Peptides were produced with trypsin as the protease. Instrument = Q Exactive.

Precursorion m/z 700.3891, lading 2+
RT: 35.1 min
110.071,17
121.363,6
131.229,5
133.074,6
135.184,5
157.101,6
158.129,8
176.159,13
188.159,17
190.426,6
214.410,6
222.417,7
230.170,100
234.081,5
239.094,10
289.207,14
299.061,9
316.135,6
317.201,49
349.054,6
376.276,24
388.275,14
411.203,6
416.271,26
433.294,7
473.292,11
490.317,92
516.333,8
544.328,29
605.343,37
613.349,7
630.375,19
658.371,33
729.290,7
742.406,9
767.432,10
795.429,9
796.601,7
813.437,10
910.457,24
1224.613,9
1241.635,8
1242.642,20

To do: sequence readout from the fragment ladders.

At charge 2+, a precursor m/z of 700.3891 gives a neutral mass of 1398.764 Da.

From a start of water plus a proton (19.018), the y ions read from the C-terminal end:
y1 376.276: +357.258 = K(+229.16)
y2 490.317: +114.041 = N
y3 605.343: +115.026 = a mass that would fit D
y4 742.406: +137.063 = H
Step from the final y ion to the whole peptide (MH+): 657.36 = an open gap

b series, read from the N-terminus, starting from a proton (1.007):
b1 317.201: +316.194 = S with the terminal +229.16
b2 416.271: +99.070 = V
b3 544.328: +128.057 = Q
b4 658.371: +114.043 = N
b5 795.429: +137.058 = H
b6 910.457: +115.028 = a mass that would fit D
Between the last b ion and the whole peptide (MH+ - H2O): 471.30 = perhaps K(+229.16) + N (order unknown)

These singly charged ions give only part of the sequence: [TMT6plex]-SVQNH[gap 115.028]NK[TMT6plex].

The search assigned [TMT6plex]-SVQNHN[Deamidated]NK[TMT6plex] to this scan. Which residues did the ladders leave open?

Gap 115.028 -> N[Deamidated] (115.027)
Calculated mass 1398.762 Da; observed 1398.764 Da.

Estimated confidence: almost certain
Peak labels:
y1	376.276
y2	490.317
y3	605.343
y4	742.406
b1	317.201
b2	416.271
b3	544.328
b4	658.371
b5	795.429
b6	910.457
y2-NH3	473.292
a1	289.207
a2	388.275
a3	516.333
a4	630.375
a5	767.432
immonium H	110.071
tag ion	230.170